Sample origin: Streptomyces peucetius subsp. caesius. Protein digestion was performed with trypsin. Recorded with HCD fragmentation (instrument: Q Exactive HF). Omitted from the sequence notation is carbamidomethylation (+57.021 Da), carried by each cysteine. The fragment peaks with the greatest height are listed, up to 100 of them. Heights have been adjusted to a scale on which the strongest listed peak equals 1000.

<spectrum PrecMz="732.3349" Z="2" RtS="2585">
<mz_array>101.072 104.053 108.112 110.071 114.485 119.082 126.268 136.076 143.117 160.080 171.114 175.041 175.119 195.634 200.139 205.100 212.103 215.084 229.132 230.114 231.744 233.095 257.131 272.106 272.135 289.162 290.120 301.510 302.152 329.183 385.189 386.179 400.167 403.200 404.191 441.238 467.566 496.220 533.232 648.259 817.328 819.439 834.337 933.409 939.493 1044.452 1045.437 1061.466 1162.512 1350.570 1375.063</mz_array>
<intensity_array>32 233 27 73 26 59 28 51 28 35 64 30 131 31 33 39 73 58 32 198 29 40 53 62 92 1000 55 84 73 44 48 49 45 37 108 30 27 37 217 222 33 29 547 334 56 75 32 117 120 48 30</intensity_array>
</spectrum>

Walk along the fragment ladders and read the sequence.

Charge 2+ and m/z 732.3349 put the neutral mass of the precursor at 1462.655 Da.

Reading from the C-terminal end, the y series starts at water plus a proton (19.018):
y1 175.119: +156.101 = R
y2 289.162: +114.043 = N
y3 404.191: +115.029 = maybe D
y4 533.232: +129.041 = E
y5 648.259: +115.027 = D
y6 834.337: +186.078 = W
y7 933.409: +99.072 = V
y8 1061.466: +128.057 = Q
y9 1162.512: +101.046 = T
y11 1350.570: +188.058 = maybe G + M; order not shown
Beyond the last y ion, up to the whole peptide (MH+): 113.09 = L/I

Take a proton (1.007) as the start and read the b series from the N-terminus:
b2 171.114: +170.107 = maybe A + V, or G + L/I; order not shown
b3 302.152: +131.038 = M
b4 403.200: +101.048 = T

Between the cleavages of b 171.114 and y 1350.570, by the precursor mass: 57.01 = G

Partial sequence: LGMTQVWDE(115.029 Da)NR. Read L as L or I.

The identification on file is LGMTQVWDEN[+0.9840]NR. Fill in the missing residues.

N[+0.9840] accounts for the 115.029 gap (calc. 115.027).
Whole peptide: calculated 1462.651 Da, measured 1462.655.

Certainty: 98%
Fragment matches: 101.072 -> immonium Q, 104.053 -> immonium M, 143.117 -> a(2), 171.114 -> b(2), 175.119 -> y(1), 205.100 -> int(MT-CO), 212.103 -> int(TQ-H2O), 215.084 -> int(MT-H2O), 230.114 -> int(TQ), 233.095 -> int(MT), 272.106 -> int(GMT-H2O), 272.135 -> y(2)-NH3, 289.162 -> y(2), 290.120 -> int(GMT), 302.152 -> b(3), 329.183 -> int(TQV), 385.189 -> b(4)-H2O, 386.179 -> y(3)-H2O, 403.200 -> b(4), 404.191 -> y(3), 533.232 -> y(4), 648.259 -> y(5), 834.337 -> y(6), 933.409 -> y(7), 1044.452 -> y(8)-NH3, 1061.466 -> y(8), 1162.512 -> y(9), 1350.570 -> y(11)